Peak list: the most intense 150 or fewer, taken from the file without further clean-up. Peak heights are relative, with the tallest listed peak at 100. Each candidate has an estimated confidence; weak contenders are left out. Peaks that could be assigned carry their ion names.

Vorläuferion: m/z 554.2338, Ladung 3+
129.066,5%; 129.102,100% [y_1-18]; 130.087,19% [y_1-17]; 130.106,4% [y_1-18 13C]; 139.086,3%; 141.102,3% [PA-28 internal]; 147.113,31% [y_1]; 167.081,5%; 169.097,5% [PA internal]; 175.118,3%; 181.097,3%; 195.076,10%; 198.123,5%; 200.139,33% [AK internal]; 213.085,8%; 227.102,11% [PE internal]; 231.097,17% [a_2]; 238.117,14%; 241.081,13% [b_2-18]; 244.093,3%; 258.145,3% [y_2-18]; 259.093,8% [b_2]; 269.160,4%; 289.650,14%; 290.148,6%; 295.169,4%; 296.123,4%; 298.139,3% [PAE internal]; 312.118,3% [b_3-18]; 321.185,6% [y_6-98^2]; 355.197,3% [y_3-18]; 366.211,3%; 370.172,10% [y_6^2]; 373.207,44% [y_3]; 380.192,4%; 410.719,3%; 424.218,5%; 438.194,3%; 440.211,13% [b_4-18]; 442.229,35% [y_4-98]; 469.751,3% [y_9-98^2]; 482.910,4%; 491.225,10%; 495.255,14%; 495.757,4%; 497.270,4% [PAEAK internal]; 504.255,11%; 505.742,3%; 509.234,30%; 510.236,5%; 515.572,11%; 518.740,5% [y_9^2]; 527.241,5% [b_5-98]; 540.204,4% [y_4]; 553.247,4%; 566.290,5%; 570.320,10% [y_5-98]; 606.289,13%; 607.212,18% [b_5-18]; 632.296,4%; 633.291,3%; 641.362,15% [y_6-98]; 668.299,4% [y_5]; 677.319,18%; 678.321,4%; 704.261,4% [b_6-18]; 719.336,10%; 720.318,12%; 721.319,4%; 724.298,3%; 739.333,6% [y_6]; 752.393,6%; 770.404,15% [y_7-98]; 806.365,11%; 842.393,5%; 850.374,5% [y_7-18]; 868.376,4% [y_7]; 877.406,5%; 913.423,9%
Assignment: EEAKS(+79.97)PAEAKS(+79.97)PEK - 99%
Modified residues: phosphorylation on S5 and phosphorylation on S11; Formula: C63H107N17O31P2; Theoretical neutral mass: 1659.6794 Da; Intensity explained: 59%; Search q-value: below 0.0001; Stretches of unproven order: A3-S5, P6-A7, P12-E13

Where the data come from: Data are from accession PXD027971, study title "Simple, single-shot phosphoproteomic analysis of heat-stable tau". The study covers Macaca mulatta and Rattus norvegicus. Heat-stable (boiled, high salt, beta-mercaptoethanol) brain lysate; DTT or TCEP reduction, iodoacetamide alkylation, trypsin digestion, C18 desalting; total or TiO2-enriched phosphopeptides; nanoAcquity C18 140 min gradient, Q Exactive Plus, top-20 DDA HCD. Experimental condition: material: dorsolateral prefrontal cortex; time: 28.6 years of age; age group: aged; extract: heat-stable fraction, TiO2 phosphopeptide enrichment. Enzyme used for proteolysis: trypsin.